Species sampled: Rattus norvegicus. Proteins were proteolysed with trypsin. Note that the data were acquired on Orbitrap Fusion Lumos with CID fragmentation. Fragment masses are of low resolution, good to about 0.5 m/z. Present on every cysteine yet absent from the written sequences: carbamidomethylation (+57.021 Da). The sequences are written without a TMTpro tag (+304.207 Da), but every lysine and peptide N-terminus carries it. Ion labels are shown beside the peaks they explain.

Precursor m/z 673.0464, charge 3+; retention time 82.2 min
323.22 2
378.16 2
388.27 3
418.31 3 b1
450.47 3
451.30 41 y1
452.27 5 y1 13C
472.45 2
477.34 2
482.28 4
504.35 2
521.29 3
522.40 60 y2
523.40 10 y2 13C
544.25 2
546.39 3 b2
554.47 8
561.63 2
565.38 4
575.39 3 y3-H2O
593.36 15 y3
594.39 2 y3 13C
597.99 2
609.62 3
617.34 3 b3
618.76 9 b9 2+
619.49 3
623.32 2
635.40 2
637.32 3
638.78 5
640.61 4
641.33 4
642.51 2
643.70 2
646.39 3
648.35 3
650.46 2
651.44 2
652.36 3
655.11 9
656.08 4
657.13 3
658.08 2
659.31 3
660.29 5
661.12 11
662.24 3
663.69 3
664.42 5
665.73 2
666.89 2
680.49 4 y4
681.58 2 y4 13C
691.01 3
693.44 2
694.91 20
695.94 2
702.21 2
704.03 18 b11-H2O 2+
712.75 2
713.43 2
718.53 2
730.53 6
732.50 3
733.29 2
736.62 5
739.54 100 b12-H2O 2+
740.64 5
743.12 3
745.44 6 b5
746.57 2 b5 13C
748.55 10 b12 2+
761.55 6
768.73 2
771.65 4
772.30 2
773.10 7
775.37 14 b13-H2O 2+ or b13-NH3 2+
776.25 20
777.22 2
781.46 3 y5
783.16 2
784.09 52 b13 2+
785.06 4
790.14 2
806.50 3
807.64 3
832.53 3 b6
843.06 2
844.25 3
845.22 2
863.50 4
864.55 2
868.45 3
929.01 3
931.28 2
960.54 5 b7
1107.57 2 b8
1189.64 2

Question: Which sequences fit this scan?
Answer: LQAGASQFETSAAK
Probability correct: 99%